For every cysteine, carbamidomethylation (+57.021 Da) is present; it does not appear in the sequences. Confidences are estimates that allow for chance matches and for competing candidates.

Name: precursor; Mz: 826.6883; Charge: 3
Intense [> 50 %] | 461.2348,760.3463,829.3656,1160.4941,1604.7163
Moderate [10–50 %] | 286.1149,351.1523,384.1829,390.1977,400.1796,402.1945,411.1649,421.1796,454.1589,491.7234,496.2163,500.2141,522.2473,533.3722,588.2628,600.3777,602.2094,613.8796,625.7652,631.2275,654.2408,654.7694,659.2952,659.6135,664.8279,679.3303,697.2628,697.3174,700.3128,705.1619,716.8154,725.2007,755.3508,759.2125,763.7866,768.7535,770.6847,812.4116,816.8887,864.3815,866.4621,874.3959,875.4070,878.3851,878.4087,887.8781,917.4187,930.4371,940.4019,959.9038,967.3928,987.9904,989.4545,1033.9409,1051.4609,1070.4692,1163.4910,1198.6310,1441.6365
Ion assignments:
y8: 760.3463
y5: 461.2348
b10: 829.3656
y12: 1160.4941
y4: 390.1977
y19-NH3 2+: 887.8781
y9: 874.3959
b5: 400.1796
b13-H2O: 1070.4692
Proposed peptide: AAEAGETGAATSATEGDNNNNAAAGDK
P(correct): 0.90
Other possibilities: nothing close
Mods: none; Precursor error: -4.3 ppm; Backbone bonds with an ion: 7 of 26; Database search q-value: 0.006; Source protein: ATP-dependent RNA helicase SUB2 (SUB2, A6ZXP4); Observed mass: 2477.043 Da; Stretches of unproven order: A1-G5, E6-A10, T11-E15, G16-N18, N20-A22, A24-K27

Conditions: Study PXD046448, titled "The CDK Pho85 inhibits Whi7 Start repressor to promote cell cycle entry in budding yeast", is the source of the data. Species of origin: Saccharomyces cerevisiae. Recorded for this sample: genotype: pho85 deletion; method: TiO2 phospho enrichment, timsTOF Flex ddaPASEF. Proteolysis: trypsin.